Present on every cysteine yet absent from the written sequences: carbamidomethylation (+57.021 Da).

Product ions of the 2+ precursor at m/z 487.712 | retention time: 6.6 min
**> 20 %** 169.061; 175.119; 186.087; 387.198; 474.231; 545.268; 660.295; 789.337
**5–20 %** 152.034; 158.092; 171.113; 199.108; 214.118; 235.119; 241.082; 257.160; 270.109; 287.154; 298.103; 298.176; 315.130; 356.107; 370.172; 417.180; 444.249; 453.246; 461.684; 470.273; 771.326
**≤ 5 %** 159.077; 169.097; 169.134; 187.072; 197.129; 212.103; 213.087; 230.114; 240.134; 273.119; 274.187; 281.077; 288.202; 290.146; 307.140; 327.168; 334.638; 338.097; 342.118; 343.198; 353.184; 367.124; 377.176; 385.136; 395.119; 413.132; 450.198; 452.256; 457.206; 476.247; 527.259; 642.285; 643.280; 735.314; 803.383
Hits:
  GQEDASPDR, 99%
PTMs: none | Calculated monoisotopic mass: 973.4101 Da | Matched intensity: 73% | Bonds covered: 7 of 8 | Protein: Chitinase-3-like protein 1 (CHI3L1, P36222) | Position in protein: 225-233 | Taxon: Homo sapiens | Stretches of unproven order: G1-Q2
Assignments:
y7	789.337
y5	545.268
y6	660.295
y1	175.119
b2	186.087
y3	387.198
y4	474.231
b2-NH3	169.061
y3-NH3	370.172
y7-H2O	771.326
b3-NH3	298.103
a2	158.092
b3	315.130
y8-H2O(2+)	450.198
b4-NH3	413.132
y5-H2O	527.259
int PD	213.087
y6-H2O	642.285
y4-NH3	457.206
y2	290.146
int AS	159.077
y2-NH3	273.119
int DA	187.072

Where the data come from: The biological source of the sample is Homo sapiens. Sample details: material: monocyte culture supernatant (secretome); method: SDS-PAGE in-gel digest, nanoLC-MS/MS Q Exactive HCD, label-free. Enzyme used for proteolysis: trypsin. The peptide ions were fragmented by HCD.